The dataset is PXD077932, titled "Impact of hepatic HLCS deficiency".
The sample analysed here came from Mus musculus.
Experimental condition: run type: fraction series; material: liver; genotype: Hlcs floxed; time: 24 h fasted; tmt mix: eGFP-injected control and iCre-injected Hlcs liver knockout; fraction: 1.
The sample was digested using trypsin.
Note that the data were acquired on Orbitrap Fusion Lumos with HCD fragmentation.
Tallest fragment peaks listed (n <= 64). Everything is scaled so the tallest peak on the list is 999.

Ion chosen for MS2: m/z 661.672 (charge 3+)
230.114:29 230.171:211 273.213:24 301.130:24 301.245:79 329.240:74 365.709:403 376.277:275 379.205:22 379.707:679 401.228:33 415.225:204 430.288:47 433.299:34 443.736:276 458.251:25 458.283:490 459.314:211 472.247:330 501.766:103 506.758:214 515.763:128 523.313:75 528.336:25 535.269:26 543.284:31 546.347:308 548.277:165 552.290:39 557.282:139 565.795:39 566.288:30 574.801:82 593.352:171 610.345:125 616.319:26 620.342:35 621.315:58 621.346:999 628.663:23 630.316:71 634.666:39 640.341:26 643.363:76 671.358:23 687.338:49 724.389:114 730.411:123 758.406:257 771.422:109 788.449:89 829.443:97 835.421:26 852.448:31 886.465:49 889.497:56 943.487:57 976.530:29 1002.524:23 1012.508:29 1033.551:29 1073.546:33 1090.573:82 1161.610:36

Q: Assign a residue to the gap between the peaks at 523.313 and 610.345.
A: A gap of 87.032 fits serine (S), residue mass 87.032.

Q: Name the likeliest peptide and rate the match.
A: (tmt)-VEYHAGGSTQNSM(ox)K(tmt), 99%

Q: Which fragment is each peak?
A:
ion	m/z
b3+	621.346
b4++	379.707
b2+	458.283
b7++	472.247
y3-CH4SO+	546.347
b6++	443.736
y1+	376.277
b4+	758.406
b8-H2O++	506.758
cleaved tag	230.171
y2-CH4SO+	459.314
b5++	415.225
a3+	593.352
b9-H2O++	557.282
b8++	515.763
y3+	610.345
a4+	730.411
y4+	724.389
b5+	829.443
y5-CH4SO+	788.449
y9-CH4SO+	1090.573
a1+	301.245
y2+	523.313
b1+	329.240
b10++	630.316
b10-H2O++	621.315
b7+	943.487
y6-CH4SO+	889.497
b6+	886.465
b11++	687.338
a2+	430.288
y10-CH4SO+	1161.610
y5+	852.448
b9++	566.288
b8-H2O+	1012.508
y8-CH4SO+	1033.551
y7-CH4SO+	976.530
int TQ	230.114
y5-NH3+	835.421
prec-CH4SO+++	640.341
int YH	301.130